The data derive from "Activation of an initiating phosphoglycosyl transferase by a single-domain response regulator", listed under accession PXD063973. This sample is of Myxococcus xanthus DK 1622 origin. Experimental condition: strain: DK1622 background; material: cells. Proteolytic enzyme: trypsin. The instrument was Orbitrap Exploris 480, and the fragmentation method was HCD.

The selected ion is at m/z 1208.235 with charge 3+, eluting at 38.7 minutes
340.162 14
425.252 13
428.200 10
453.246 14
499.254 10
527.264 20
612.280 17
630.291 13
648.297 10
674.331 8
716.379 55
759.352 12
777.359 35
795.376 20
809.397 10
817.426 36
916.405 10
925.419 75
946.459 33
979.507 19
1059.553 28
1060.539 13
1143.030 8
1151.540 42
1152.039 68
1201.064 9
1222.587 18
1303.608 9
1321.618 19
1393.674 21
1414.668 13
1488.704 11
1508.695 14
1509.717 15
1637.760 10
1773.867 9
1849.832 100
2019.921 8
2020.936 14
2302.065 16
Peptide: SLASMSAFPVAC(+57.02)VPNAGLPDEN(+0.98)GNYLETPEMLAR
Probability: 90%
Other contenders: nothing close
Modifications: carbamidomethylation on C12 and deamidation on N22
Chemical formula: C156H244N40O53S3
Monoisotopic mass: 3621.6790 Da
Intensity explained: 84%
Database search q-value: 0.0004
Observed mass: 3621.683 Da
Order not shown by the fragments: S1-A7, P9-C12, P14-A16, G17-L18, P19-D20, G23-Y25, P29-R34
Identified fragments: 340.162 (int. PNAG), 428.200 (int. PVAC(+57.02)), 453.246 (int. PNAGL), 527.264 (int. PVAC(+57.02)V), 630.291 (b7-H2O), 648.297 (b7), 716.379 (y6), 777.359 (b8-H2O), 795.376 (b8), 817.426 (y7), 916.405 (y16-H2O^2), 925.419 (y16^2), 946.459 (y8), 1059.553 (y9), 1143.030 (y21-NH3^2), 1151.540 (y21^2), 1152.039 (y21^2 13C), 1201.064 (y22^2), 1303.608 (b13-H2O), 1321.618 (b13), 1393.674 (y12), 1414.668 (y26^2), 1508.695 (y13), 1637.760 (y14), 1773.867 (b18), 1849.832 (y16), 2019.921 (y18), 2020.936 (y18 13C), 2302.065 (y21)